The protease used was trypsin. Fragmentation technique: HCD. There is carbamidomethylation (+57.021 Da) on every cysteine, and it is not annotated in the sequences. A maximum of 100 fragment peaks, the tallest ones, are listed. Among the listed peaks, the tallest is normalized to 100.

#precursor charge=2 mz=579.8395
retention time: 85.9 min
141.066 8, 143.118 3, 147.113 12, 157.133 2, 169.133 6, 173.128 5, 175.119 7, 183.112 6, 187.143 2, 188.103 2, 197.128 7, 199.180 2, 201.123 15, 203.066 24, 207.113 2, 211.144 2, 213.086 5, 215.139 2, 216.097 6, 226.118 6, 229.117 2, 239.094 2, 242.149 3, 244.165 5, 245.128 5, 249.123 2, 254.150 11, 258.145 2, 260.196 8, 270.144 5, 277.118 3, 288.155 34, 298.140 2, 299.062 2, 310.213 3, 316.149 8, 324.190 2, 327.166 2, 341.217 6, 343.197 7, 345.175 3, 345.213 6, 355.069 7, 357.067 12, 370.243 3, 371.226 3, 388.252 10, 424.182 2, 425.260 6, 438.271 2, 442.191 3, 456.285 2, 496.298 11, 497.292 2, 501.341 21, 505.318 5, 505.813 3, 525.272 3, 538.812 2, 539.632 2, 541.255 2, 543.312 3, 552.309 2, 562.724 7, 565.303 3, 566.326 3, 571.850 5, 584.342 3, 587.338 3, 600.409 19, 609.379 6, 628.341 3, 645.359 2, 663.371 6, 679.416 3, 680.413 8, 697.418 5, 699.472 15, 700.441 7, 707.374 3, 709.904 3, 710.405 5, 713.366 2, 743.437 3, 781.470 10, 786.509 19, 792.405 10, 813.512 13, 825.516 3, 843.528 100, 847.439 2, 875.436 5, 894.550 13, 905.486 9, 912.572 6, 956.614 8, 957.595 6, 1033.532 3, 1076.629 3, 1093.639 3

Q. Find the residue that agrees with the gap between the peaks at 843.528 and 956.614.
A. A difference of 113.086 is observed; it matches leucine or isoleucine (L/I), residue mass 113.084.

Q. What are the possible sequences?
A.
1. SN[+0.9840]LGSVVLQLK [99%]

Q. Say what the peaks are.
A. 147.113 y1; 201.123 internal-N[+0.9840]L-CO; 203.066 b2; 229.117 internal-N[+0.9840]L; 242.149 internal-LQ; 258.145 internal-LGS; 260.196 y2; 288.155 a3; 298.140 b3-H2O; 316.149 b3; 341.217 internal-VLQ; 343.197 internal-GSVV; 370.243 y3-H2O; 371.226 y3-NH3; 388.252 y3; 442.191 b5-H2O; 501.341 y4; 541.255 b6-H2O; 600.409 y5; 699.472 y6; 786.509 y7; 825.516 y8-H2O; 843.528 y8; 956.614 y9

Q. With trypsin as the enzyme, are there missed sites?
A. Zero missed sites.

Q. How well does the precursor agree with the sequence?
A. The calculated value is m/z 579.8401, and the resulting error is -1.0 ppm.